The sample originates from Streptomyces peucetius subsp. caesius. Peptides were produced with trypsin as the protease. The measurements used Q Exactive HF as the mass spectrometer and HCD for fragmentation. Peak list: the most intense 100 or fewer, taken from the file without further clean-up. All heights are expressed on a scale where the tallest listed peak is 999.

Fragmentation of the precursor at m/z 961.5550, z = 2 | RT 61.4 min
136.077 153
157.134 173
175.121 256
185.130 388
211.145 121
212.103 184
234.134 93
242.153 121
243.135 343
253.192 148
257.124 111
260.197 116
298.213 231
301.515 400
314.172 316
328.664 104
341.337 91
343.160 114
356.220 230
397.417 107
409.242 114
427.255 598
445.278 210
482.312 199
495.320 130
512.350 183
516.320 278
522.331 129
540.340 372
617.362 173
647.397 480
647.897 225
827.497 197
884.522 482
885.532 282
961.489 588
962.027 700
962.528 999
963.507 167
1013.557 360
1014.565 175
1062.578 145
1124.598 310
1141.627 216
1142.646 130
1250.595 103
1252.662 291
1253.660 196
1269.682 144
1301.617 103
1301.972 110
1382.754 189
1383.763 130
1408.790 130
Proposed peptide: LALELLQQEGPLTAGQLK
Match confidence: 99%
Modifications: none
Formula: C86H148N22O27
Precursor mass error: +3.7 ppm
Share of listed intensity explained: 53%
Precursor neutral mass: 1921.095 Da
Matched peaks: 157.134 a2 | 185.130 b2 | 211.145 internal PL | 243.135 internal LE | 257.124 internal QQ | 260.197 y2 | 298.213 b3 | 314.172 internal ALE | 356.220 internal LEL | 409.242 b4-18 | 427.255 b4 | 445.278 y4 | 516.320 y5 | 522.331 b5-18 | 540.340 b5 | 617.362 y6 | 827.497 y8 | 884.522 y9 | 885.532 y9 iso1 | 1013.557 y10 | 1014.565 y10 iso1 | 1124.598 y11-17 | 1141.627 y11 | 1252.662 y12-17 | 1253.660 y12-17 iso1 | 1269.682 y12 | 1382.754 y13 | 1383.763 y13 iso1